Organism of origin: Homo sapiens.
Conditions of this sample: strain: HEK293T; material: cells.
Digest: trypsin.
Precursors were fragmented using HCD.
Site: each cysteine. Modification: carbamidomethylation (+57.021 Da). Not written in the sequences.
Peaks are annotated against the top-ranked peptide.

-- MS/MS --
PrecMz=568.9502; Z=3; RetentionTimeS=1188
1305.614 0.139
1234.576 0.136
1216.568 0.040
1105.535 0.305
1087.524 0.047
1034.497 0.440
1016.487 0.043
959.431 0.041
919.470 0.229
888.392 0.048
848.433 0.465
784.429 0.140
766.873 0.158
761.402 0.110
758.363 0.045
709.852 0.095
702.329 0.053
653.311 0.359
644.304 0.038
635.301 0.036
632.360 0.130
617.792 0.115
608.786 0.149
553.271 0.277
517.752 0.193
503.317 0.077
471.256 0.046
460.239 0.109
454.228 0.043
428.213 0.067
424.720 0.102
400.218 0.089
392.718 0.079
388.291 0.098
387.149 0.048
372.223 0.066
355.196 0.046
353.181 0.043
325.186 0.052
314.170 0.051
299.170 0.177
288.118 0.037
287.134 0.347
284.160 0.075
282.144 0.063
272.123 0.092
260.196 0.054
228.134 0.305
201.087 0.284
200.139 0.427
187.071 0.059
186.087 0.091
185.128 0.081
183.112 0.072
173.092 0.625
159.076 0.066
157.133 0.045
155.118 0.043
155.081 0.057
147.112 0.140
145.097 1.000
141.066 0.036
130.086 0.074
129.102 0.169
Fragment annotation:
- 147.112: y1 +K
- 260.196: y2 +I
- 388.291: y3 +K
- 503.317: y4 +D
- 632.360: y5 +E
- 761.402: y6 +E
- 848.433: y7 +S
- 424.720: y7++
- 919.470: y8 +A
- 460.239: y8++
- 1034.497: y9 +N(+0.98)
- 517.752: y9++
- 1105.535: y10 +A
- 553.271: y10++
- 1234.576: y11 +E
- 617.792: y11++
- 1305.614: y12 +A
- 653.311: y12++
- 709.852: y13++ +L
- 766.873: y14++ +N
- 173.092: b2 +TA
- 287.134: b3 +N
- 400.218: b4 +L
- 471.256: b5 +A
- 129.102: y1-H2O
- 130.086: y1-NH3
- 1016.487: y9-H2O
- 1087.524: y10-H2O
- 1216.568: y11-H2O
- 608.786: y11-H2O++
- 644.304: y12-H2O++
- 758.363: y14-NH3++
- 155.081: b2-H2O
- 454.228: b5-NH3
- 145.097: a2
- 372.223: a4
- 141.066: int. AS-H2O
- 157.133: int. LA-CO
- 159.076: int. AS
- 185.128: int. LA
- 186.087: int. AN
- 187.071: int. AN(+0.98)
- 200.139: int. NL-CO
- 201.087: int. AE
- 228.134: int. NL
- 272.123: int. AEA
- 288.118: int. ASE
- 299.170: int. ANL
- 314.170: int. LAE
- 387.149: int. AEAN(+0.98)
- 428.213: int. NLAE
Top hit: TANLAEAN(+0.98)ASEEDKIK (99%)
Error: +4.3 ppm
Explained intensity: 91%
From protein: E3 ubiquitin-protein ligase RBBP6 (RBBP6, Q7Z6E9)
Location: 117-132
Observed mass: 1703.829 Da
Residues whose order the peaks leave open: T1-A2